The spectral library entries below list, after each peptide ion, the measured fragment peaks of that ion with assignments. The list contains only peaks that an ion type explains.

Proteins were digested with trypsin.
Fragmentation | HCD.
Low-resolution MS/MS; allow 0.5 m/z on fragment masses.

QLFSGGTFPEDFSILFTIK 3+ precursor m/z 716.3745
147.1 294 y1
242.2 528 b2 or y2-H2O
260.1 516 y2
344.1 425 y3-NH3
361.0 527 y3 or a3
371.1 298 b3-H2O
389.1 363 b3
508.3 930 y4
515.1 399 b5-H2O
621.3 565 y5
673.3 603 b7-H2O
674.5 310 b7-H2O+i
734.4 792 y6
820.4 938 b15(2+)
1083.5 713 y9
1212.5 819 y10
1213.5 480 y10+i
1309.6 999 y11
Confidence: very high, 99%

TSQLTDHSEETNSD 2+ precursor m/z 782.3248
134.1 246 y1
161.0 615 a2
189.1 522 b2
203.0 500 y2-H2O
221.0 999 y2
299.0 500 b3-H2O
317.0 975 b3
419.1 315 y4-NH3
646.3 213 b6
755.3 355 a7
765.3 215 b7-H2O
870.4 520 b8
981.4 541 b9-H2O
982.5 330 b9-H2O+i
999.4 566 b9
1100.4 349 a10
1110.5 352 b10-H2O
1117.4 318 y10-NH3
1128.4 866 b10
1129.5 329 b10+i
1211.4 503 b11-H2O
1212.4 512 b11-NH3
1229.5 515 b11
Confidence: very high, 99%